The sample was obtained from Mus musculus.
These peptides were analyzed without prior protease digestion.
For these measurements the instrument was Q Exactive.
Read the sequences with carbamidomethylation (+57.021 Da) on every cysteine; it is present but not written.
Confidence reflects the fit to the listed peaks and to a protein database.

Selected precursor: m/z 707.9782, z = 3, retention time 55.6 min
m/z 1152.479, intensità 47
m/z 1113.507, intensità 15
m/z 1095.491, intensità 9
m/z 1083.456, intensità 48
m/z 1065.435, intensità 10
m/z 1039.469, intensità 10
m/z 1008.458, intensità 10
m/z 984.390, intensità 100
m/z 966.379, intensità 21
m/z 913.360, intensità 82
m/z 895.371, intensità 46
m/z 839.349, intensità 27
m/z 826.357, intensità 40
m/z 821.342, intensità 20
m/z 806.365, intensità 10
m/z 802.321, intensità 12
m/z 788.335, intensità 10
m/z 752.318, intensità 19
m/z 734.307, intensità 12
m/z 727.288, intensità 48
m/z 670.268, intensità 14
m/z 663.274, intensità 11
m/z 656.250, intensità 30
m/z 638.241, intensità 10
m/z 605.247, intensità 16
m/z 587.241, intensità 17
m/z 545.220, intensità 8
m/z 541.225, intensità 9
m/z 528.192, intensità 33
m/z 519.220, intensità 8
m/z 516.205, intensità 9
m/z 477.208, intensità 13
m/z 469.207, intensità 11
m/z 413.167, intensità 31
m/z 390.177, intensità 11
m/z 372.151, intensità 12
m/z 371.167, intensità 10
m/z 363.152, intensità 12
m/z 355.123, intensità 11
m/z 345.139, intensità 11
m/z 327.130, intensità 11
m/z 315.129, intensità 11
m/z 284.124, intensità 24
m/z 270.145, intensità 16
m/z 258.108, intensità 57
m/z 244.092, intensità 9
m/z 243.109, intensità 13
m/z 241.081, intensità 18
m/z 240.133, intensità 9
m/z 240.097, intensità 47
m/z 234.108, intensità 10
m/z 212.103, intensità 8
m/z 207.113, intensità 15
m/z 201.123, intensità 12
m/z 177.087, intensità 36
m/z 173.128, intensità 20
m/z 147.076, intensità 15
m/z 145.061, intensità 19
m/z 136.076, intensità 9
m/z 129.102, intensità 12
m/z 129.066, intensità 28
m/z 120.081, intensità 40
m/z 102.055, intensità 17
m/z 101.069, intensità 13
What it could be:
  EQPGEEDQAVSISFGGQEGSA [0.99]
PTMs: none
Calculated monoisotopic mass: 2120.9134 Da
Precursor error: -0.3 ppm
Bond coverage: 12 of 20
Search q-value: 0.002
Observed mass: 2120.913 Da
Order not shown by the fragments: E1-Q2, P3-E5, D7-Q8, S11-I12, G15-Q17, S20-A21
Fragment ions:
m/z 1152.479, intensità 47 b11-H2O
m/z 1113.507, intensità 15 unknown
m/z 1095.491, intensità 9 unknown
m/z 1083.456, intensità 48 b10
m/z 1065.435, intensità 10 b10-H2O
m/z 1039.469, intensità 10 y11
m/z 1008.458, intensità 10 unknown
m/z 984.390, intensità 100 b9
m/z 966.379, intensità 21 b9-H2O
m/z 913.360, intensità 82 b8
m/z 895.371, intensità 46 unknown
m/z 839.349, intensità 27 y9
m/z 826.357, intensità 40 unknown
m/z 821.342, intensità 20 y9-H2O
m/z 806.365, intensità 10 unknown
m/z 802.321, intensità 12 unknown
m/z 788.335, intensità 10 unknown
m/z 752.318, intensità 19 y8
m/z 734.307, intensità 12 y8-H2O
m/z 727.288, intensità 48 unknown
m/z 670.268, intensità 14 b6
m/z 663.274, intensità 11 unknown
m/z 656.250, intensità 30 int. PGEEDQ
m/z 638.241, intensità 10 unknown
m/z 605.247, intensità 16 y7
m/z 587.241, intensità 17 y7-H2O
m/z 545.220, intensità 8 unknown
m/z 541.225, intensità 9 b5
m/z 528.192, intensità 33 int. PGEED
m/z 519.220, intensità 8 unknown
m/z 516.205, intensità 9 unknown
m/z 477.208, intensità 13 unknown
m/z 469.207, intensità 11 unknown
m/z 413.167, intensità 31 int. PGEE
m/z 390.177, intensità 11 int. FGGQ
m/z 372.151, intensità 12 int. GGQE
m/z 371.167, intensità 10 unknown
m/z 363.152, intensità 12 y4
m/z 355.123, intensità 11 unknown
m/z 345.139, intensità 11 y4-H2O
m/z 327.130, intensità 11 unknown
m/z 315.129, intensità 11 int. DQA
m/z 284.124, intensità 24 int. PGE
m/z 270.145, intensità 16 unknown
m/z 258.108, intensità 57 b2
m/z 244.092, intensità 9 int. DQ
m/z 243.109, intensità 13 int. GGQ
m/z 241.081, intensità 18 b2-NH3
m/z 240.133, intensità 9 unknown
m/z 240.097, intensità 47 b2-H2O
m/z 234.108, intensità 10 y3
m/z 212.103, intensità 8 unknown
m/z 207.113, intensità 15 unknown
m/z 201.123, intensità 12 int. SI
m/z 177.087, intensità 36 y2
m/z 173.128, intensità 20 int. SI-CO
m/z 147.076, intensità 15 unknown
m/z 145.061, intensità 19 int. GS
m/z 136.076, intensità 9 unknown
m/z 129.102, intensità 12 unknown
m/z 129.066, intensità 28 unknown
m/z 120.081, intensità 40 imm(F)
m/z 102.055, intensità 17 a1
m/z 101.069, intensità 13 unknown